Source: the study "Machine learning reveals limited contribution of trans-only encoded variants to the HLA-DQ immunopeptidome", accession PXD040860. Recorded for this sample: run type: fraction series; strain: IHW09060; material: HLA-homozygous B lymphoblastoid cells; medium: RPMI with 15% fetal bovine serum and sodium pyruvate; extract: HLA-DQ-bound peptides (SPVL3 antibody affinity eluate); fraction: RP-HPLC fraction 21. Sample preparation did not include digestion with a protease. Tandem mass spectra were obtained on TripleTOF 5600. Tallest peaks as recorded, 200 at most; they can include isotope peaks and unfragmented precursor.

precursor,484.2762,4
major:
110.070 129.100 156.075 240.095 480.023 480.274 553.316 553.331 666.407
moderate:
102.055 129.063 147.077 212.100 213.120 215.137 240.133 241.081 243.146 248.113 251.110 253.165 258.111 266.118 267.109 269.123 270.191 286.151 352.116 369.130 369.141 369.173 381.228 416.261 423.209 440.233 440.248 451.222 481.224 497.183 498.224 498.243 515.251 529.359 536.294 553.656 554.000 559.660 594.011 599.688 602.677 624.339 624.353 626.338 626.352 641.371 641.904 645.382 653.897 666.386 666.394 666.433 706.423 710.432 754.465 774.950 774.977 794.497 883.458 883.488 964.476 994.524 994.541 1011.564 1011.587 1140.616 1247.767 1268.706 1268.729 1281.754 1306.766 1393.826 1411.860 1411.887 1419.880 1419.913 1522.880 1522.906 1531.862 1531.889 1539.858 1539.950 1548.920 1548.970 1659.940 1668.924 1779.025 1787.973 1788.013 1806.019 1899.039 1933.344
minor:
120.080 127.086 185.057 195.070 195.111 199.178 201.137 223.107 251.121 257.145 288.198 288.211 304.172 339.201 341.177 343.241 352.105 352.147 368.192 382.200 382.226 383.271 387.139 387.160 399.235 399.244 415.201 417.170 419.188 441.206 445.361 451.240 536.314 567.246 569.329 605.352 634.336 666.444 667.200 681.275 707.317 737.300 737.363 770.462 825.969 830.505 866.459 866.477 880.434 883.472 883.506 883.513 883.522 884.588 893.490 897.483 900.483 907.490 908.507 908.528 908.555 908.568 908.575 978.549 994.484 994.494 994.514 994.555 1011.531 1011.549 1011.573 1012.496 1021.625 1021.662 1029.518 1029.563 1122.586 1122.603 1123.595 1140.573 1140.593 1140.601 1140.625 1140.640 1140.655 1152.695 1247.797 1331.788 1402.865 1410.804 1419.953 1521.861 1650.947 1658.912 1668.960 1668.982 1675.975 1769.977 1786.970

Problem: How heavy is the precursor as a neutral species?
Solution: The expression (m/z − 1.00728) × 4 evaluates to 1933.076 Da.

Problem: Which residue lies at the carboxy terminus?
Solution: H, that is, histidine.

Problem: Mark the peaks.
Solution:
156.075 → y1
440.233 → y3
553.316 → y4
666.407 → y5
794.497 → y6
908.555 → y7
1021.625 → y8
1306.766 → y10
653.897 → y10++
1419.880 → y11
710.432 → y11++
1548.920 → y12
774.950 → y12++
559.660 → y13+++
1806.019 → y14
602.677 → y14+++
515.251 → b4
1140.616 → b9
1268.706 → b10
1650.947 → b13
825.969 → b13++
1779.025 → b14
267.109 → y2-NH3
423.209 → y3-NH3
536.294 → y4-NH3
645.382 → y10-NH3++
1402.865 → y11-NH3
1531.862 → y12-NH3
1658.912 → y13-H2O
1659.940 → y13-NH3
830.505 → y13-NH3++
1787.973 → y14-H2O
240.133 → b2-H2O
368.192 → b3-H2O
369.173 → b3-NH3
498.224 → b4-NH3
1122.603 → b9-H2O
1123.595 → b9-NH3
626.338 → b10-NH3++
480.023 → parent-NH3++++
240.095 → internal EQ-H2O
243.146 → internal NK
258.111 → internal EQ
270.191 → internal RL
286.151 → internal ER
381.228 → internal IER-H2O
399.235 → internal IER
102.055 → E immonium
110.070 → H immonium
382.226 → internal IER-H2O iso1
480.274 → parent-NH3++++ iso1

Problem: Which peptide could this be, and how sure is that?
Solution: KEQEIERLNKLLRQH
ID confidence: 99%